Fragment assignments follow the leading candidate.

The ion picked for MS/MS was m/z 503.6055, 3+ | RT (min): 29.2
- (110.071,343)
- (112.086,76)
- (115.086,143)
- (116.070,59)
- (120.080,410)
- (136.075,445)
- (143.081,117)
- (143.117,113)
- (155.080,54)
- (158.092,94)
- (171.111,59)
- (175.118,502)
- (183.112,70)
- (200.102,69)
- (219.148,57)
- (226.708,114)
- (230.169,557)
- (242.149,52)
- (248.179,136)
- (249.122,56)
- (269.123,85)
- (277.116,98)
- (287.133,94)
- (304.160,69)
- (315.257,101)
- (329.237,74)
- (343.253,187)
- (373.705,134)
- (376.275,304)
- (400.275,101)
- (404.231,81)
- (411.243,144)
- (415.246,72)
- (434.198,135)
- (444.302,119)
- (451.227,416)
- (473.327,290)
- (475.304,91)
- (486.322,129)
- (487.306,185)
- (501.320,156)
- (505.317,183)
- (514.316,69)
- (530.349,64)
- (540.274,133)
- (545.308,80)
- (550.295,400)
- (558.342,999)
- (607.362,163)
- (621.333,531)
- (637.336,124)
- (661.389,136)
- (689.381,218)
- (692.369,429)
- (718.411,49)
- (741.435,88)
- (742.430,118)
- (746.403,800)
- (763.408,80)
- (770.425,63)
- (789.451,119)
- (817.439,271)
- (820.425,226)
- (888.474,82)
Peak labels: y1+ at 175.118, y2+ at 304.160, y3+ at 451.227, y4+ at 550.295, y5+ at 621.333, y6+ at 692.369, y7+ at 763.408, y8+ at 820.425, b1+ at 343.253, b2+ at 400.275, b3+ at 501.320, b4+ at 558.342, b5+ at 689.381, b6+ at 746.403, b7+ at 817.439, b8+ at 888.474, y1-NH3+ at 158.092, y2-NH3+ at 287.133, y3-NH3+ at 434.198, a1+ at 315.257, a3+ at 473.327, a4+ at 530.349, a5+ at 661.389, a6+ at 718.411, a7+ at 789.451, int AA-CO at 115.086, int AA at 143.081, int AV-CO at 143.117, int AV at 171.111, int GAA at 200.102, int AAV at 242.149, int FE-CO at 249.122, int FE at 277.116, immonium R-NH3 at 112.086, immonium F at 120.080, whole tag at 230.169
Match: (tmt)-IGTGMGAAAVFER
Assignment confidence: 0.99
Lower-ranked matches: none
Modifications: a TMT 6/10/11-plex tag on the N-terminus
Elemental formula: C63[13C]4H110N17[15N]O19S
Calculated mass: 1507.8020 Da
Precursor error: -4.8 ppm
Cleavages seen: 12 of 12
Observed mass: 1507.795 Da

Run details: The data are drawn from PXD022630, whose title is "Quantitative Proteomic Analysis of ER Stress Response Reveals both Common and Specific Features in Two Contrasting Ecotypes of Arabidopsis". This one is from Arabidopsis thaliana. Sample conditions: material: whole seedlings. Protein cleavage by trypsin. How were the spectra acquired? On Q Exactive, using HCD.